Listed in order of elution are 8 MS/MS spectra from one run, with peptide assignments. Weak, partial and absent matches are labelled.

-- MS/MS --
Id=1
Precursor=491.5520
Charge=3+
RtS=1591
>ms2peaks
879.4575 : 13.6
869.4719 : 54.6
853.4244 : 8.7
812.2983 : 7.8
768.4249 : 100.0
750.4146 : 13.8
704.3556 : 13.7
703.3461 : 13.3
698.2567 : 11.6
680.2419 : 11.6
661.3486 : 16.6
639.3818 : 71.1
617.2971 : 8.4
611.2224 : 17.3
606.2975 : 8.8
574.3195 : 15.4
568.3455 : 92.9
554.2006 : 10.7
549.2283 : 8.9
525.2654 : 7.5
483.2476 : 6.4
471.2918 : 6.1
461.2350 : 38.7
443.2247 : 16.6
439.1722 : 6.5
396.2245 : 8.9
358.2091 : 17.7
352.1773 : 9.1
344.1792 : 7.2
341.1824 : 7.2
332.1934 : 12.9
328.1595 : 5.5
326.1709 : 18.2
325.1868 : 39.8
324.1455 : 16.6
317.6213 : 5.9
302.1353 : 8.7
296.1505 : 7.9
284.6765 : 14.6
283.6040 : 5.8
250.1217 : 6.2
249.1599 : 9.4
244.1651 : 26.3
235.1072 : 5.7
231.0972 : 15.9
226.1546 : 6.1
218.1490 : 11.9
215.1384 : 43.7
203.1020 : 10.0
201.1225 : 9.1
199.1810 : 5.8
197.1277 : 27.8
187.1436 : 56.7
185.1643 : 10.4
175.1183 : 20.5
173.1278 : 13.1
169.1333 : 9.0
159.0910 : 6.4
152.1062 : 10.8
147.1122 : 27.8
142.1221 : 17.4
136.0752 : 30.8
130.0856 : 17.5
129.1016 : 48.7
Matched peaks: y1 +K = 147.1122, y2 +A = 218.1490, y3 +N = 332.1934, y4 +Q[+0.9840] = 461.2350, y5 +L = 574.3195, y6 +S = 661.3486, b2 +HW = 324.1455, b3 +D = 439.1722, b4 +D = 554.2006, b5 +G = 611.2224, b6 +S = 698.2567, b7 +N = 812.2983, y1-H2O = 129.1016, y1-NH3 = 130.0856, y2-NH3 = 201.1225, y4-H2O = 443.2247, b6-H2O = 680.2419, a2 = 296.1505, immonium W = 159.0910
Interpretation: HWDDGSNSLQ[+0.9840]NAK (confidence 95%); HWDDGSNSLQN[+0.9840]AK (confidence 5%)
Molecular formula: C61H89N19O24
Error: +0.9 ppm

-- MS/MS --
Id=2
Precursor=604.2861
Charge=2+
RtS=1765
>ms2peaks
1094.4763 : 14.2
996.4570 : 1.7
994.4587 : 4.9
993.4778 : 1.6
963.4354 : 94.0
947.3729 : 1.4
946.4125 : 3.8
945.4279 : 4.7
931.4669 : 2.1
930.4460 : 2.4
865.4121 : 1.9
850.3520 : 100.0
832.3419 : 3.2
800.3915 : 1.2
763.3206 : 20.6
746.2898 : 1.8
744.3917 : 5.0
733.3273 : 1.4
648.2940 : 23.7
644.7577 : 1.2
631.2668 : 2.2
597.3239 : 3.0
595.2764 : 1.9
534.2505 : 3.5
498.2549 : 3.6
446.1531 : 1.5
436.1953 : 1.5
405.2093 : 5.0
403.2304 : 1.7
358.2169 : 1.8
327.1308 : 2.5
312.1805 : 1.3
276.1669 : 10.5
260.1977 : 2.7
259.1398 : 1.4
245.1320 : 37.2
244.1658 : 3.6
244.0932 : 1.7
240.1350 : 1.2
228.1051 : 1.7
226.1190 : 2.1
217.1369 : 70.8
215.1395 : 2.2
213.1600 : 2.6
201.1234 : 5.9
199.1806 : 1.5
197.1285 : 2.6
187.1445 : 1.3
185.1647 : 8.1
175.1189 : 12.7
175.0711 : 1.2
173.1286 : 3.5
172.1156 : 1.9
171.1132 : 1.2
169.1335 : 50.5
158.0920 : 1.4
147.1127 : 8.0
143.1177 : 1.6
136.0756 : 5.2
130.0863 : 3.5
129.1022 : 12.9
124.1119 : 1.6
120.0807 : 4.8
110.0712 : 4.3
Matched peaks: y1 +R = 175.1189, y2 +T = 276.1669, y3 +E = 405.2093, y4 +E = 534.2505, y5 +N = 648.2940, y6 +D = 763.3206, y7 +S = 850.3520, y8 +I = 963.4354, y9 +M = 1094.4763, b2 +IM = 245.1320, b3 +I = 358.2169, y1-NH3 = 158.0920, y2-NH3 = 259.1398, y5-NH3 = 631.2668, y6-NH3 = 746.2898, y7-H2O = 832.3419, y8-H2O = 945.4279, y8-NH3 = 946.4125, a2 = 217.1369, parent-H2O²⁺ = 595.2764, internal IS-CO = 173.1286, internal IS = 201.1234, internal NE = 244.0932, internal SDNE = 446.1531
Interpretation: IMISDNEETR (confidence 99%)
Molecular formula: C48H82N14O20S
Error: +2.1 ppm

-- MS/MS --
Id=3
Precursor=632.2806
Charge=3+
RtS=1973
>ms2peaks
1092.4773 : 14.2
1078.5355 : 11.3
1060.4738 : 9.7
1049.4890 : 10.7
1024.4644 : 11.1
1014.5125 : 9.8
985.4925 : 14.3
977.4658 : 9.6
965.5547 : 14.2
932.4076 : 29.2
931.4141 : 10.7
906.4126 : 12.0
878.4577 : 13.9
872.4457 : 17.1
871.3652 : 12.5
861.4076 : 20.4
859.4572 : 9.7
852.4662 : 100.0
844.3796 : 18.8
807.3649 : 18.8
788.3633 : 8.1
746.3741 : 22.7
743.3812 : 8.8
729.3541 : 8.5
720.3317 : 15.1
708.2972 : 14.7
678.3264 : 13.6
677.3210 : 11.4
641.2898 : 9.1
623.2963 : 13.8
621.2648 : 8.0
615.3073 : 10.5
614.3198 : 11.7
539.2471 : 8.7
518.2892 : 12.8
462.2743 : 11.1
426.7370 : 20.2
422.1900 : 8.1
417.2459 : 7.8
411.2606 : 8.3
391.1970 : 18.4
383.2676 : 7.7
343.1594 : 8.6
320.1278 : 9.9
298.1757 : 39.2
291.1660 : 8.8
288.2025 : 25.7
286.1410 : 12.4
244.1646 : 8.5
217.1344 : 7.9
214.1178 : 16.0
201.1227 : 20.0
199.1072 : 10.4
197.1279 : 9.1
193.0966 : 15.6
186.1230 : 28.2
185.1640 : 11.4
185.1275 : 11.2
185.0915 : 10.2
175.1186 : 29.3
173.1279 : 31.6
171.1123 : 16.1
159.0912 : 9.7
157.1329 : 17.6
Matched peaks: y1 +R = 175.1186, y2 +L = 288.2025, y3 +E = 417.2459, y4 +T = 518.2892, y6 +NN = 746.3741, y7 +D = 861.4076, y8 +Y = 1024.4644, b6 = 708.2972, b7 +Y = 871.3652, y5-H2O = 614.3198, y5-NH3 = 615.3073, y6-NH3 = 729.3541, y7-NH3 = 844.3796, b7-CH4SO = 807.3649, a2 = 193.0966
Interpretation: GYKPM[+15.9949]DYYDNNTELR (confidence 98%)
Molecular formula: C82H119N21O29S
Error: -0.2 ppm

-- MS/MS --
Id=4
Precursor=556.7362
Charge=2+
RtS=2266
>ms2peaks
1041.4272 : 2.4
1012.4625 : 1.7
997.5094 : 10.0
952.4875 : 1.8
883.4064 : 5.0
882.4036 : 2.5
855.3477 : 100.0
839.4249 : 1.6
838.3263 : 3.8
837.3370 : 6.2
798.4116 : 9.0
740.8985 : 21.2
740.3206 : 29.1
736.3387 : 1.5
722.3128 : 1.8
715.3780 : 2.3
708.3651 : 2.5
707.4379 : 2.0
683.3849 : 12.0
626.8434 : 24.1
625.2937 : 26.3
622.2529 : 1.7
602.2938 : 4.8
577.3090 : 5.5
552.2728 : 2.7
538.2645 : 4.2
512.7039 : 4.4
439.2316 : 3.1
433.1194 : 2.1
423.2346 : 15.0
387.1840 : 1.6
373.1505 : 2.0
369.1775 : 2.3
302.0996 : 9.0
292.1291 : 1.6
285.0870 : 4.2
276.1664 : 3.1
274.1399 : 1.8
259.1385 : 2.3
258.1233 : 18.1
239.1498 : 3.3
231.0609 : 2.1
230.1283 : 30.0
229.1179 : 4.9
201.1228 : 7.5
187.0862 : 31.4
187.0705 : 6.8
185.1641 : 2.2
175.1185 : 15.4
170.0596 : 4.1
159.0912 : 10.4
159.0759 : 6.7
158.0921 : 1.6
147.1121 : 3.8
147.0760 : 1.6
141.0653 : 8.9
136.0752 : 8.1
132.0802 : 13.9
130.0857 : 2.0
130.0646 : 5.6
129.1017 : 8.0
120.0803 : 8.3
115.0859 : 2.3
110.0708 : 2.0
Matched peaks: y1 +R = 175.1185, y2 +T = 276.1664, y3 +F = 423.2346, y4 +D = 538.2645, y5 +S = 625.2937, y6 +D = 740.3206, y7 +D = 855.3477, y8 +W = 1041.4272, b2 +AW = 258.1233, b3 +D = 373.1505, y1-NH3 = 158.0921, y2-NH3 = 259.1385, y6-H2O = 722.3128, y7-H2O = 837.3370, y7-NH3 = 838.3263, y8-NH3²⁺ = 512.7039, a2 = 230.1283, internal DD = 231.0609, internal DDSD = 433.1194, immonium F = 120.0803, immonium W = 159.0912
Interpretation: AWDDSDFTR (confidence 99%)
Molecular formula: C48H65N13O18
Error: +0.7 ppm

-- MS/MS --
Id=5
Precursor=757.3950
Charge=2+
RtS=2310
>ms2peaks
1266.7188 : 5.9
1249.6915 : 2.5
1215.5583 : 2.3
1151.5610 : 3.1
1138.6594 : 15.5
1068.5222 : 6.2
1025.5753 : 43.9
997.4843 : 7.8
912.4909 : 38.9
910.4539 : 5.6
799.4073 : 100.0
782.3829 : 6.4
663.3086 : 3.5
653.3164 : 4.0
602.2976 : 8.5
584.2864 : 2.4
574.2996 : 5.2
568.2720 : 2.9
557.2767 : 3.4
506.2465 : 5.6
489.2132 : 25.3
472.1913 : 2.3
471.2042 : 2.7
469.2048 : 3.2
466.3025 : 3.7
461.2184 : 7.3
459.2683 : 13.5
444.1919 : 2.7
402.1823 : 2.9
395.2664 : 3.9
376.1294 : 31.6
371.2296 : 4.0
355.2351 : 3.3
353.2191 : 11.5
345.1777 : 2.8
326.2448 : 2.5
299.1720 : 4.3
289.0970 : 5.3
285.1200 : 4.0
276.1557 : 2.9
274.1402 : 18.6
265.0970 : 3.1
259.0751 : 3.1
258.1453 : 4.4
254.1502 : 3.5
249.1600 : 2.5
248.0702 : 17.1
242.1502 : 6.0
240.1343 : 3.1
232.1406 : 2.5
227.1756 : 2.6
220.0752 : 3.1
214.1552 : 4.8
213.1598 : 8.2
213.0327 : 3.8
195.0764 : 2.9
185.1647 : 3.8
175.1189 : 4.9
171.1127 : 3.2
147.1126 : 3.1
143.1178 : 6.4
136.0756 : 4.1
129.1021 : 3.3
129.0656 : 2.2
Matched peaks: y1 +R = 175.1189, y2 +G = 232.1406, y4 +QV = 459.2683, y5 +N[+0.9840] = 574.2996, y7 +PQ = 799.4073, y8 +I = 912.4909, y9 +I = 1025.5753, y10 +L = 1138.6594, y11 +Q = 1266.7188, b2 +SC[+57.0215] = 248.0702, b3 +Q = 376.1294, b4 +L = 489.2132, b5 +I = 602.2976, y7-NH3 = 782.3829, y11-NH3 = 1249.6915, b4-H2O = 471.2042, b4-NH3 = 472.1913, b5-H2O = 584.2864, a2 = 220.0752, a4 = 461.2184, internal QL-CO = 214.1552, internal LI = 227.1756, internal QL = 242.1502, internal C[+57.0215]Q = 289.0970, internal QLI = 355.2351, internal C[+57.0215]QL = 402.1823, internal PQN[+0.9840]Q = 469.2048, internal PQN[+0.9840]QV = 568.2720
Interpretation: SC[+57.0215]QLIIPQN[+0.9840]QVGR (confidence 98%)
Molecular formula: C63H108N20O21S
Error: +2.4 ppm

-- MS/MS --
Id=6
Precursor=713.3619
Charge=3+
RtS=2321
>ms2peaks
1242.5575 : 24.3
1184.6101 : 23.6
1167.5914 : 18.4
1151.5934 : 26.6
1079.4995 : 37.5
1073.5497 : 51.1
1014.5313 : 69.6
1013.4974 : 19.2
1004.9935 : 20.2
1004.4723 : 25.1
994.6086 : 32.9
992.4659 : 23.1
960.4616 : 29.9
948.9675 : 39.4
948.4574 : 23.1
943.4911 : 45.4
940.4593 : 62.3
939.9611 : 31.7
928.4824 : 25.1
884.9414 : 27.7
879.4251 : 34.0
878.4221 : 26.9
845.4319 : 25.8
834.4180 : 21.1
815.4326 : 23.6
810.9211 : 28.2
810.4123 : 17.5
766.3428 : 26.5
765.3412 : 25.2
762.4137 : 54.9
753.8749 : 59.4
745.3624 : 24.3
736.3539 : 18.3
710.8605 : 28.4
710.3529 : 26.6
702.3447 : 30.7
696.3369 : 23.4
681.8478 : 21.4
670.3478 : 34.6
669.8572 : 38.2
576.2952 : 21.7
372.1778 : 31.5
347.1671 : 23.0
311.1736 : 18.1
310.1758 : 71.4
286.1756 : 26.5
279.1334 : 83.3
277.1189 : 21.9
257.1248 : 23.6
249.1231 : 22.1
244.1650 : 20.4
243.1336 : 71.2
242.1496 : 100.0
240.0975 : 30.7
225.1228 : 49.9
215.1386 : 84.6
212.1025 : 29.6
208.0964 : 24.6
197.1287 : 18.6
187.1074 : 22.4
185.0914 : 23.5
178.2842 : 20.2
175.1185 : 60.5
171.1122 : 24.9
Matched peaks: y1 +R = 175.1185, y3 +GD = 347.1671, y6 +QQV = 702.3447, y7 +I = 815.4326, y8 +Q = 943.4911, y9 +A = 1014.5313, y10 +H = 1151.5934, y10²⁺ = 576.2952, y12²⁺ +PN = 681.8478, y13²⁺ +G = 710.3529, y14²⁺ +S = 753.8749, y15²⁺ +I = 810.4123, y17²⁺ +EF = 948.4574, b2 +LE = 243.1336, b3 +E = 372.1778, y5-NH3²⁺ = 279.1334, y14-NH3²⁺ = 745.3624, y17-NH3²⁺ = 939.9611, y18-NH3²⁺ = 1004.4723, b2-H2O = 225.1228, a2 = 215.1386, y13²⁺ iso1 = 710.8605, y15²⁺ iso1 = 810.9211, y17-NH3²⁺ iso1 = 940.4593, y17²⁺ iso1 = 948.9675
Interpretation: LEEFISGPNHAQIQQVGDR (confidence 99%)
Molecular formula: C92H144N28O31
Error: +4.0 ppm

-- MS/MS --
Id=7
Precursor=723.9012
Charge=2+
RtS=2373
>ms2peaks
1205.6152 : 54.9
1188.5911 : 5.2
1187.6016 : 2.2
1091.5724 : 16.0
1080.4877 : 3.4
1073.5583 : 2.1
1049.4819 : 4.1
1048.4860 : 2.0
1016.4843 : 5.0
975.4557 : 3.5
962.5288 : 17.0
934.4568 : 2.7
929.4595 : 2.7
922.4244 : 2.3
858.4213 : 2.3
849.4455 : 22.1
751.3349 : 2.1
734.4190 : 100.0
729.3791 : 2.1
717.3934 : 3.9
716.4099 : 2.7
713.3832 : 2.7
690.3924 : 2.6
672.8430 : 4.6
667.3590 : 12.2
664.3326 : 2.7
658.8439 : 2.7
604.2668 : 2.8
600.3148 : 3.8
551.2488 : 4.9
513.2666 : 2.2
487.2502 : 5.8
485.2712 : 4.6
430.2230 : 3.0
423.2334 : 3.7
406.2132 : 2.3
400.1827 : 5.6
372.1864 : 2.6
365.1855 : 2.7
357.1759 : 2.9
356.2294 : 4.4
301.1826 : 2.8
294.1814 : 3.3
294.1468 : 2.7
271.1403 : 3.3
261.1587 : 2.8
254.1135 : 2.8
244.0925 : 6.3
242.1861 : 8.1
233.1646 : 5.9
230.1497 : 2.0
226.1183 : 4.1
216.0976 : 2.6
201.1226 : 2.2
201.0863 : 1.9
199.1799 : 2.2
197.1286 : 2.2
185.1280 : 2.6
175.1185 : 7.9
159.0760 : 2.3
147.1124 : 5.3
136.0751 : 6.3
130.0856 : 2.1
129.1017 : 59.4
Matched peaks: none made
Interpretation: unknown

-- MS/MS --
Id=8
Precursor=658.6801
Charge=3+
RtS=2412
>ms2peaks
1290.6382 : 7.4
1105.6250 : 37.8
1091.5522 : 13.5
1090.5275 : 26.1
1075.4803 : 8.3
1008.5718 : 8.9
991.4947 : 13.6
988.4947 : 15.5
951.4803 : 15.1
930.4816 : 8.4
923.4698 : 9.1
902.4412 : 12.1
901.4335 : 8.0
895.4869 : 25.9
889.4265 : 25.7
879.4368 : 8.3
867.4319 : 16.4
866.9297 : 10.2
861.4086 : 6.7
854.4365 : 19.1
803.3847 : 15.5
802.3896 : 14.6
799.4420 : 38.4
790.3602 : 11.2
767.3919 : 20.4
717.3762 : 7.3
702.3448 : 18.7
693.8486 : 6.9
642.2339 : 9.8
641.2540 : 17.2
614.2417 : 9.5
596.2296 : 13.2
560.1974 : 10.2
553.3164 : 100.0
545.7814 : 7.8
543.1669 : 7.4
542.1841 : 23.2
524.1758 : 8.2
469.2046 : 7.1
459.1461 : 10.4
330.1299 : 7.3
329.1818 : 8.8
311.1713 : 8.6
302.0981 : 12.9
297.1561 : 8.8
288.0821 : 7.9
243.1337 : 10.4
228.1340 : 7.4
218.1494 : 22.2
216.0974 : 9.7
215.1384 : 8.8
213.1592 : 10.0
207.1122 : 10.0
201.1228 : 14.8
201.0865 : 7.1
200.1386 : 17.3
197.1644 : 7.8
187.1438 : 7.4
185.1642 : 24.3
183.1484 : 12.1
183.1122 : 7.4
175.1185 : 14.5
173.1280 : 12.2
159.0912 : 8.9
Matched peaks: none made
Interpretation: unidentified

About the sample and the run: Experimental condition: organism: Meandrina meandrites; material: coral nubbin (tissue with skeleton). enzyme=trypsin. Acquisition was done on Orbitrap Fusion Lumos.